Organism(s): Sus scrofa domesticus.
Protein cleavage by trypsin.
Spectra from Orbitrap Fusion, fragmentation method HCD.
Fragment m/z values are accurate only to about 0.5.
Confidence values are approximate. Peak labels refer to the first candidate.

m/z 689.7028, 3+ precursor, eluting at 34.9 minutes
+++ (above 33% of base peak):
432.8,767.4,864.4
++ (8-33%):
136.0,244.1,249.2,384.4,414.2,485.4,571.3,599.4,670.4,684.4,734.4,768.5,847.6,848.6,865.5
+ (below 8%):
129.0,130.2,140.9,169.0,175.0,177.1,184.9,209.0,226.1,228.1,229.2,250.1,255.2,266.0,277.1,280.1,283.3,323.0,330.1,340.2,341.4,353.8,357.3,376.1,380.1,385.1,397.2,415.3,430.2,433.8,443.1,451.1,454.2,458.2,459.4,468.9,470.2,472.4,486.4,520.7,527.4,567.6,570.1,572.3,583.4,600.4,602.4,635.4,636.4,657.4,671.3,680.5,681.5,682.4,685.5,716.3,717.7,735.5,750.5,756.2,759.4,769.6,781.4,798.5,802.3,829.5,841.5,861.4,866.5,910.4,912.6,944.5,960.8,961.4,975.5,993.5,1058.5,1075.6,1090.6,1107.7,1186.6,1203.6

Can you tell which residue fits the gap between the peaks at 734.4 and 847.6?
gap=113.2; residue=leucine or isoleucine (L/I); residue mass=113.1

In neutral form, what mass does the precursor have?
Take the m/z, subtract 1.00728, multiply what remains by 3, and you get 2066.087 Da.

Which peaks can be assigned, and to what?
432.8	y9++
864.4	y9
767.4	y8
865.5	y9 iso1
847.6	b7
768.5	y8 iso1
734.4	b6
384.4	y8++
670.4	y7
249.2	a2
848.6	b7 iso1
485.4	y5
599.4	y6
414.2	y4
228.1	y2-H2O
671.3	y7 iso1
993.5	y10
735.5	b6 iso1
600.4	y6 iso1
277.1	b2
829.5	b7-H2O
486.4	y5 iso1

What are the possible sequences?
YIKDDVILNEPPANAPAAR (confidence 99%)

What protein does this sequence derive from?
Integral membrane protein 2B (ITM2B, Q52N47), residues 93 to 111 (not unique: other genes encoding it, 2).

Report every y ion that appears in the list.
y4, y5, y6, y7, y8, y9 and y10.

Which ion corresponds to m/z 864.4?
The ion y9 gives the peak at m/z 864.4; it corresponds to the last 9 residues (PPANAPAAR), charge 1+.